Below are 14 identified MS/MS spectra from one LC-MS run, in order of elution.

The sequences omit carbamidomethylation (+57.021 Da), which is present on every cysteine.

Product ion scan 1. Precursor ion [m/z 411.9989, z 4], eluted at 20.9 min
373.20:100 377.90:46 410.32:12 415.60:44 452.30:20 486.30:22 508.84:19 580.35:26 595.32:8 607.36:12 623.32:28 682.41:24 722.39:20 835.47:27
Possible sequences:
1. DLKEHVIKPVIPEK, probability 0.90
Annotated peaks:
m/z 682.41: y6
m/z 623.32: b5
m/z 722.39: b6
m/z 835.47: b7
m/z 580.35: b10++
m/z 595.32: a5

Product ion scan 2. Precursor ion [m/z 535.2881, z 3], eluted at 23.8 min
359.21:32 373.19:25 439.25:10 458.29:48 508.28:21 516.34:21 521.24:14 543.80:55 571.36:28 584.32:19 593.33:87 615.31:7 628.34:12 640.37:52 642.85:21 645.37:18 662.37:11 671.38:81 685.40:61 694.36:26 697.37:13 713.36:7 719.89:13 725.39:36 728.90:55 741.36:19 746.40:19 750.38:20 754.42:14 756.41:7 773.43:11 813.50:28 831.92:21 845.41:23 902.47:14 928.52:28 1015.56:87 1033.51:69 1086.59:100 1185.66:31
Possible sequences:
1. FDGVVASDKNIVSPR, probability 0.99
Annotated peaks:
m/z 359.21: y3
m/z 571.36: y5
m/z 685.40: y6
m/z 813.50: y7
m/z 928.52: y8
m/z 1015.56: y9
m/z 508.28: y9++
m/z 1086.59: y10
m/z 543.80: y10++
m/z 1185.66: y11
m/z 593.33: y11++
m/z 671.38: y13++
m/z 728.90: y14++
m/z 1033.51: b10
m/z 584.32: y11-H2O++
m/z 662.37: y13-H2O++
m/z 719.89: y14-H2O++

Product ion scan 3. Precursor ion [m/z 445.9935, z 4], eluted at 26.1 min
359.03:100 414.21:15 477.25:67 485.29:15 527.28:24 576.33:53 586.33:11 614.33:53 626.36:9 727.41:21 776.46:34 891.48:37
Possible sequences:
1. TVRQELYDSLVSKDK, probability 0.90
Annotated peaks:
m/z 576.33: y5
m/z 776.46: y7
m/z 891.48: y8
m/z 485.29: b4
m/z 614.33: b5
m/z 727.41: b6
m/z 586.33: a5
m/z 414.21: internal RQE

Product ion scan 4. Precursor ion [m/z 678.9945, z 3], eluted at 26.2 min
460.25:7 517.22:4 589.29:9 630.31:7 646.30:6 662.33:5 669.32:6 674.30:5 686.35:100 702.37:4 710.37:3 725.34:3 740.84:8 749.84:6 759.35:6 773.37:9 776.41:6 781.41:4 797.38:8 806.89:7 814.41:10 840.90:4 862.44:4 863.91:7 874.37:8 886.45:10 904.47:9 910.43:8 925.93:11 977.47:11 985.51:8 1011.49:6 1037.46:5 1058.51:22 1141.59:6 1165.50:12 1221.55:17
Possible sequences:
1. AISDGKELEDYQPEDVAR, probability 0.90
Annotated peaks:
m/z 460.25: y4
m/z 589.29: y5
m/z 686.35: y6
m/z 814.41: y7
m/z 977.47: y8
m/z 925.93: y16++
m/z 1058.51: b10
m/z 1221.55: b11
m/z 669.32: y6-NH3
m/z 797.38: y7-NH3

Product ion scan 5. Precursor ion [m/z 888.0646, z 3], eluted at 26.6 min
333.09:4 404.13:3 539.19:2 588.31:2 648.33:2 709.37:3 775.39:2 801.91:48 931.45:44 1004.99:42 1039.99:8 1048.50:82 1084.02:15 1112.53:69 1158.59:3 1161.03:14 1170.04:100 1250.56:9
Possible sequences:
1. YCDGASFSGDGQNQAAQLQFRGER, probability 0.90
Annotated peaks:
m/z 709.37: y12++
m/z 801.91: y14++
m/z 931.45: y17++
m/z 1004.99: y18++
m/z 1048.50: y19++
m/z 1084.02: y20++
m/z 1112.53: y21++
m/z 1170.04: y22++
m/z 775.39: y6-NH3
m/z 1158.59: y10-NH3
m/z 1039.99: y19-NH3++
m/z 1161.03: y22-H2O++
m/z 333.09: internal CDG

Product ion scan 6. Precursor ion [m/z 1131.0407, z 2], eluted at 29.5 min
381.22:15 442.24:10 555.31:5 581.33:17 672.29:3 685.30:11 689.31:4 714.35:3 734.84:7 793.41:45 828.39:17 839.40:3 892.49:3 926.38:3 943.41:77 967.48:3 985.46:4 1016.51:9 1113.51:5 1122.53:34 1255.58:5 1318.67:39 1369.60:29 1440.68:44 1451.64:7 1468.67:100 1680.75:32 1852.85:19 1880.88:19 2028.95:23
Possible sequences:
1. NDVVREDDPTNNVPDSIFSK, probability 0.90
Annotated peaks:
m/z 381.22: y3
m/z 581.33: y5
m/z 793.41: y7
m/z 892.49: y8
m/z 1318.67: y12
m/z 839.40: y15++
m/z 1016.51: y18++
m/z 828.39: b7
m/z 943.41: b8
m/z 1369.60: b12
m/z 685.30: b12++
m/z 1468.67: b13
m/z 734.84: b13++
m/z 1680.75: b15
m/z 1880.88: b17
m/z 926.38: b8-NH3
m/z 1451.64: b13-NH3
m/z 1440.68: a13
m/z 1122.53: precursor-NH3++

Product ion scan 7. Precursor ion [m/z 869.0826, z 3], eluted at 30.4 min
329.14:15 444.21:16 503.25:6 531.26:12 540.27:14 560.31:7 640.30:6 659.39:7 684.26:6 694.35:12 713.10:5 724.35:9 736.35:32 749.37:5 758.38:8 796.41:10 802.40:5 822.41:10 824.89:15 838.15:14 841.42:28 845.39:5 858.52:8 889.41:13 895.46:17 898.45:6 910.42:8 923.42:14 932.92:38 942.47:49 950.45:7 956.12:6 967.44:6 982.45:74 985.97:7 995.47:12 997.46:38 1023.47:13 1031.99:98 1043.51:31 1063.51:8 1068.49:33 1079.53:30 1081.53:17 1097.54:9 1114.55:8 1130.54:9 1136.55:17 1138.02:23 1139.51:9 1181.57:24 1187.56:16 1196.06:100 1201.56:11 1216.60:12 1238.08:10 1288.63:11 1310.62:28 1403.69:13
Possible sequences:
1. TINDVVVSESNHELASSSPSEFEK, probability 0.99
Annotated peaks:
m/z 736.35: y6
m/z 910.42: y8
m/z 997.46: y9
m/z 1068.49: y10
m/z 1181.57: y11
m/z 1310.62: y12
m/z 724.35: y13++
m/z 824.89: y15++
m/z 889.41: y16++
m/z 932.92: y17++
m/z 982.45: y18++
m/z 1031.99: y19++
m/z 1081.53: y20++
m/z 1196.06: y22++
m/z 444.21: b4
m/z 1023.47: y19-NH3++
m/z 1130.54: y21-NH3++
m/z 1187.56: y22-NH3++
Likely also present: YPIEHGIVNNWDDM[Oxidation]EKIWHHTFYNELR (4+, m/z 868.91): y5 694.35, y7 942.47, y8 1079.53, y9 1216.60

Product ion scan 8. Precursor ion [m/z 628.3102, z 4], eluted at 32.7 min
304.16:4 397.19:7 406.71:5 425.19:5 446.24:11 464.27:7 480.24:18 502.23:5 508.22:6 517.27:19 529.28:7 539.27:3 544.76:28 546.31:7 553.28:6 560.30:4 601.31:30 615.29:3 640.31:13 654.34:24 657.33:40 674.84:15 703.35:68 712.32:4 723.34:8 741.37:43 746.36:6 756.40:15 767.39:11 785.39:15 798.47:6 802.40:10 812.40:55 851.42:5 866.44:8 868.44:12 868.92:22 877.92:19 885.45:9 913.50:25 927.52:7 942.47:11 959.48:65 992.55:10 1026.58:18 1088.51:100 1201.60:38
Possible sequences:
1. NKQTGQVEGYGFIEFASHAAAER, probability 0.99
Annotated peaks:
m/z 304.16: y2
m/z 446.24: y4
m/z 517.27: y5
m/z 654.34: y6
m/z 741.37: y7
m/z 812.40: y8
m/z 406.71: y8++
m/z 959.48: y9
m/z 480.24: y9++
m/z 1088.51: y10
m/z 544.76: y10++
m/z 1201.60: y11
m/z 601.31: y11++
m/z 674.84: y12++
m/z 703.35: y13++
m/z 877.92: y16++
m/z 529.28: b5
m/z 657.33: b6
m/z 756.40: b7
m/z 885.45: b8
m/z 942.47: b9
m/z 553.28: b10++
m/z 723.34: y7-H2O
m/z 868.92: y16-H2O++
m/z 640.31: b6-NH3
m/z 425.19: internal GYGF

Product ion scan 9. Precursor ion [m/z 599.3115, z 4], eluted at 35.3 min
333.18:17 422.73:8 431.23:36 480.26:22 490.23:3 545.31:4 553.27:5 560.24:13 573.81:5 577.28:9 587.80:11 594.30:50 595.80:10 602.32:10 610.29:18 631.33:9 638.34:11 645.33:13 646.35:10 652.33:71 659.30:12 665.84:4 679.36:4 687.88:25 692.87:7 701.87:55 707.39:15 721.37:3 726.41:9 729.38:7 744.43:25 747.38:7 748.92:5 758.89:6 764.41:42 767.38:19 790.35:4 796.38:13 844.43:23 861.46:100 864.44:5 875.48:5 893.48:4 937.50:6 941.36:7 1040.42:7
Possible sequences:
1. TGDKTKIPGFEEVMPGLNFGTR, probability 0.90
Annotated peaks:
m/z 480.26: y4
m/z 594.30: y5
m/z 707.39: y6
m/z 764.41: y7
m/z 861.46: y8
m/z 431.23: y8++
m/z 631.33: b6
m/z 744.43: b7
m/z 587.80: b11++
m/z 652.33: b12++
m/z 701.87: b13++
m/z 767.38: b14++
m/z 844.43: b16++
m/z 577.28: y5-NH3
m/z 747.38: y7-NH3
m/z 937.50: y17-H2O++
m/z 726.41: b7-H2O
m/z 692.87: b13-H2O++
m/z 560.24: internal PGFEE

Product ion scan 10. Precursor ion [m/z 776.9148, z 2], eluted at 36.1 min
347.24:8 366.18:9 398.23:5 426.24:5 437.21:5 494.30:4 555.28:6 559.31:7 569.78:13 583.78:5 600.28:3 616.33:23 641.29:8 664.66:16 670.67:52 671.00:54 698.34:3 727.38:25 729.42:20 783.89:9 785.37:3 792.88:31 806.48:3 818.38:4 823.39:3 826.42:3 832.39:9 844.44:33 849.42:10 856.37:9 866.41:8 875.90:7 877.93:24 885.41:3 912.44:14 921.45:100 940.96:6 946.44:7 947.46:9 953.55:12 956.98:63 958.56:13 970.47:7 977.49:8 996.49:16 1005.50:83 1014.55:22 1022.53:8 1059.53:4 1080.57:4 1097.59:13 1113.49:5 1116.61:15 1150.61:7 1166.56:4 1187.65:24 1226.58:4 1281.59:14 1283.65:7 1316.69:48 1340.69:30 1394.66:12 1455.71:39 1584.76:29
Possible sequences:
1. VHEAYFAQLFLSK, probability 0.99
Annotated peaks:
m/z 494.30: y4
m/z 806.48: y7
m/z 953.55: y8
m/z 1116.61: y9
m/z 1187.65: y10
m/z 1316.69: y11
m/z 727.38: y12++
m/z 366.18: b3
m/z 437.21: b4
m/z 600.28: b5
m/z 818.38: b7
m/z 946.44: b8
m/z 1059.53: b9

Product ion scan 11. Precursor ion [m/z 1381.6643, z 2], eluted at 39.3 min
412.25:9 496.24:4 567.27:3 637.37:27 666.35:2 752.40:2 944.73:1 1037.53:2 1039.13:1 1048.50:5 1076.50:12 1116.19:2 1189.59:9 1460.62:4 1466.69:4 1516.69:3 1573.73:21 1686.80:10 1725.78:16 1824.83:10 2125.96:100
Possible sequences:
1. [Gln->pyro-Glu]-QAVVDAVESGHIGGYSGDVWDPQPAPK, probability 0.90
Annotated peaks:
m/z 412.25: y4
m/z 637.37: y6
m/z 752.40: y7
m/z 1037.53: y9
m/z 1516.69: y14
m/z 1573.73: y15
m/z 1686.80: y16
m/z 496.24: b5
m/z 567.27: b6
m/z 666.35: b7
m/z 1076.50: b11
m/z 1189.59: b12
m/z 1466.69: b15
m/z 1725.78: b18
m/z 1824.83: b19
m/z 2125.96: b21
m/z 1048.50: a11

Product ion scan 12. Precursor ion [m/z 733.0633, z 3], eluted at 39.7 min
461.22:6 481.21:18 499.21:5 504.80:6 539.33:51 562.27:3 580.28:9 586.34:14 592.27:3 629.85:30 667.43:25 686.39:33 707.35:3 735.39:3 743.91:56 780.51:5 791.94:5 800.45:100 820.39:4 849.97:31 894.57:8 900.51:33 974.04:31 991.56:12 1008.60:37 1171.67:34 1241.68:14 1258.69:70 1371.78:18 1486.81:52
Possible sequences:
1. SYFTVLDLSYNNLKGPIPR, probability 0.99
Annotated peaks:
m/z 539.33: y5
m/z 667.43: y6
m/z 780.51: y7
m/z 894.57: y8
m/z 1008.60: y9
m/z 504.80: y9++
m/z 1171.67: y10
m/z 586.34: y10++
m/z 1258.69: y11
m/z 629.85: y11++
m/z 1371.78: y12
m/z 686.39: y12++
m/z 1486.81: y13
m/z 743.91: y13++
m/z 800.45: y14++
m/z 849.97: y15++
m/z 900.51: y16++
m/z 974.04: y17++
m/z 499.21: b4
m/z 991.56: y9-NH3
m/z 1241.68: y11-NH3
m/z 735.39: y13-NH3++
m/z 791.94: y14-NH3++
m/z 481.21: b4-H2O
m/z 580.28: b5-H2O

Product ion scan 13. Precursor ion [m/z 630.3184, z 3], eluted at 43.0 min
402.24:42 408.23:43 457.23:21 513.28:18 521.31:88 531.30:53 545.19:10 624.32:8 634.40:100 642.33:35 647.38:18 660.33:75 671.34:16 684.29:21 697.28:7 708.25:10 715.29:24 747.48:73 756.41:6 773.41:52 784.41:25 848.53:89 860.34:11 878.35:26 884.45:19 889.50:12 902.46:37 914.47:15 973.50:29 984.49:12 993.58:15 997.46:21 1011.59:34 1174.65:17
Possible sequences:
1. AVDGQDEYYTLILNFK, probability 0.90
Annotated peaks:
m/z 408.23: y3
m/z 521.31: y4
m/z 634.40: y5
m/z 747.48: y6
m/z 848.53: y7
m/z 1011.59: y8
m/z 1174.65: y9
m/z 715.29: b7
m/z 878.35: b8
m/z 993.58: y8-H2O
m/z 697.28: b7-H2O
m/z 860.34: b8-H2O
m/z 624.32: precursor-H2O+++

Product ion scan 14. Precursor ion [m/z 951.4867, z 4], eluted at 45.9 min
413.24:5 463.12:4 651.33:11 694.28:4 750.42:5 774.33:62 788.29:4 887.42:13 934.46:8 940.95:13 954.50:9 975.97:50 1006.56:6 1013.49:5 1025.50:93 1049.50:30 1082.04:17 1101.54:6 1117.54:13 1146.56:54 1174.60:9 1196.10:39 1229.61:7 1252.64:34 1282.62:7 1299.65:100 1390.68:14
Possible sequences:
1. KPDFDAFIDPQKQYADAVIEVLPTTLIPDDNEGK, probability 0.90
Annotated peaks:
m/z 774.33: y7
m/z 887.42: y8
m/z 1101.54: y10
m/z 1299.65: y12
m/z 934.46: b8
m/z 1049.50: b9
m/z 1146.56: b10
m/z 975.97: b17++
m/z 1025.50: b18++
m/z 1082.04: b19++
m/z 1196.10: b21++
m/z 1252.64: b22++
m/z 1282.62: y12-NH3
m/z 413.24: internal AVIE

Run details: The sample originates from Arabidopsis thaliana. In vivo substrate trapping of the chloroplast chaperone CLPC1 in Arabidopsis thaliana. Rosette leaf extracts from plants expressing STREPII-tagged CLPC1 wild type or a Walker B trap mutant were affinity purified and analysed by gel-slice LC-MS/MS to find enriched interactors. Conditions of this sample: material: rosette leaf, StrepTactin affinity eluate. Proteolysis: trypsin. Instrument: Q Exactive.